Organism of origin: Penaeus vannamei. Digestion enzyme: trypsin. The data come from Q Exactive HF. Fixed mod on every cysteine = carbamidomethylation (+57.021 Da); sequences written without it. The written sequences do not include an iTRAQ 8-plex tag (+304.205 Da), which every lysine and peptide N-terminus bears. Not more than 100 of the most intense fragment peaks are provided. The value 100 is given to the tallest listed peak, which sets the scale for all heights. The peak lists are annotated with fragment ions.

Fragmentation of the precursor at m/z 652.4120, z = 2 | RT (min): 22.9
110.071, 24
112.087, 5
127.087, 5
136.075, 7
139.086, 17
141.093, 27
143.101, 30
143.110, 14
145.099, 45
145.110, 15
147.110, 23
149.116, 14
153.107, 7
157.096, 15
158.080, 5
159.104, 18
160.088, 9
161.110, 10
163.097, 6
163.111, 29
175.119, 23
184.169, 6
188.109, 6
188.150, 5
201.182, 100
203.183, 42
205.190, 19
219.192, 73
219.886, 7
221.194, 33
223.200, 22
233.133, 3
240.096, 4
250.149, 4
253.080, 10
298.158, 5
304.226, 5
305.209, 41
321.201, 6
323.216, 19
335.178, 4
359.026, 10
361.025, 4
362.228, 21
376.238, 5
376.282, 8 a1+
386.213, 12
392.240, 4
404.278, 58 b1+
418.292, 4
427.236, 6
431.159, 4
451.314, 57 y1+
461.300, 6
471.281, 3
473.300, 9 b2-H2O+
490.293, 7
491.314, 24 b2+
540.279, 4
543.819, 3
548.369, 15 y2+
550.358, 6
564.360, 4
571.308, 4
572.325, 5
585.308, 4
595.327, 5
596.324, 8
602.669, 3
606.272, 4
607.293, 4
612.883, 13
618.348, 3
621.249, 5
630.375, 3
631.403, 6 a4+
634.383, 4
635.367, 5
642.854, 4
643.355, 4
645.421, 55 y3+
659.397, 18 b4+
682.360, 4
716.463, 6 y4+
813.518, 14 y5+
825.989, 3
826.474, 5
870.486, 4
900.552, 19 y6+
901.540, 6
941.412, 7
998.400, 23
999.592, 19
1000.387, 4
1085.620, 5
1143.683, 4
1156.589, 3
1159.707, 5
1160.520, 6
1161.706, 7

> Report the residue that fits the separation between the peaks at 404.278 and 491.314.
Delta = 87.036; match: serine (S) (residue mass 87.032).

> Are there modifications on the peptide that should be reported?
No modification to report.

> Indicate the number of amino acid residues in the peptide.
Residue count: 7.

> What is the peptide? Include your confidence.
VSPAPPK
Confidence in the match: near certain
Close rivals: -

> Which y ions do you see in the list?
y1, y2, y3, y4, y5 and y6.